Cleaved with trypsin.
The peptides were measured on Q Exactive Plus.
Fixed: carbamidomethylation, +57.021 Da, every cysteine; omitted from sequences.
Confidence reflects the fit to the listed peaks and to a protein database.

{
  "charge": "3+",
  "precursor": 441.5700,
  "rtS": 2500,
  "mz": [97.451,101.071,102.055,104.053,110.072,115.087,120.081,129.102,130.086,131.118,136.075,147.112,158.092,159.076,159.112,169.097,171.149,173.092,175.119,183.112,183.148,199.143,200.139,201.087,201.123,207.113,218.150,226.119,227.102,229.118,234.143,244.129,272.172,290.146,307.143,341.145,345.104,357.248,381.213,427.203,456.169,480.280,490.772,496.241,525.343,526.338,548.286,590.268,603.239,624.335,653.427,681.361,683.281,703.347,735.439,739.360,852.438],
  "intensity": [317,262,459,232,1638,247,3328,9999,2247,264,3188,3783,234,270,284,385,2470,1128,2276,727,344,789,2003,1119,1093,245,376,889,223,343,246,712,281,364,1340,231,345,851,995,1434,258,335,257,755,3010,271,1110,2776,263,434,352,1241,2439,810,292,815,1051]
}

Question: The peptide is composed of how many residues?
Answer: Residue count: 11.

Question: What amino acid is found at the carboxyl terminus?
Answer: Lysine (K)

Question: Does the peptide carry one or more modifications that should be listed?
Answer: Nope.

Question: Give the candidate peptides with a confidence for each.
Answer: NLDKLDKDYAK (99%)

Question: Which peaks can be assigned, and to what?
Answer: 129.102 [y1-18], 130.086 [y1-17], 136.075 [Y immonium], 147.112 [y1], 200.139 [a2], 201.123 [y2-17], 218.150 [y2], 381.213 [y3], 490.772 [y8^2], 496.241 [y4], 548.286 [y9^2], 624.335 [y5], 681.361 [b6-18], 739.360 [y6], 852.438 [y7]

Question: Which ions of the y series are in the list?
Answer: y1, y2, y3, y4, y5, y6, y7, y8 and y9.

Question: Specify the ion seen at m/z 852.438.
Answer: m/z 852.438 is labelled y7, which refers to the last 7 residues (LDKDYAK), charge 1+.

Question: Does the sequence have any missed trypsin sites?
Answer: Yes; the enzyme missed 2, after K4 and K7.